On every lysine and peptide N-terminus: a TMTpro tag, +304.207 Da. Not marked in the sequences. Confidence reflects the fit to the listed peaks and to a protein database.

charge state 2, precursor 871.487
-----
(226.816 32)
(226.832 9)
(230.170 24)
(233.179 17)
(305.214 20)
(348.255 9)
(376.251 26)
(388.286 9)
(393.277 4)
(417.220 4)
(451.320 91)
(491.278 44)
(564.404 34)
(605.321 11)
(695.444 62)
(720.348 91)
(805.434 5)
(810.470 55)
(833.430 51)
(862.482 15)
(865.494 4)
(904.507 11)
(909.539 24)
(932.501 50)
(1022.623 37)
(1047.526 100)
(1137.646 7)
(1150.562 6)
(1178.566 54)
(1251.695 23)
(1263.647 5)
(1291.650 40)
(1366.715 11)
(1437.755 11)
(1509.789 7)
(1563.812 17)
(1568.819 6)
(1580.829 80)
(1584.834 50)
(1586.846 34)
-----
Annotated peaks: y1 at 451.320, y2 at 564.404, y3 at 695.444, y4 at 810.470, y5 at 909.539, y6 at 1022.623, y7 at 1137.646, y8 at 1251.695, y9 at 1366.715, b1 at 376.251, b2 at 491.278, b3 at 605.321, b4 at 720.348, b5 at 833.430, b6 at 932.501, b7 at 1047.526, b8 at 1178.566, b9 at 1291.650, a1 at 348.255, a5 at 805.434, a6 at 904.507, precursor-H2O 2+ at 862.482, tag ion at 305.214
Suggested sequence: ADNDLVDMIK
Estimated confidence: secure, 99%
PTMs: only the fixed ones | Share of listed intensity explained: 73% | Bond coverage: 9 of 9 | Measured neutral mass: 1740.959 Da | Stretches of unproven order: none

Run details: Proteolysis: trypsin. The peptides were measured on Orbitrap Fusion Lumos.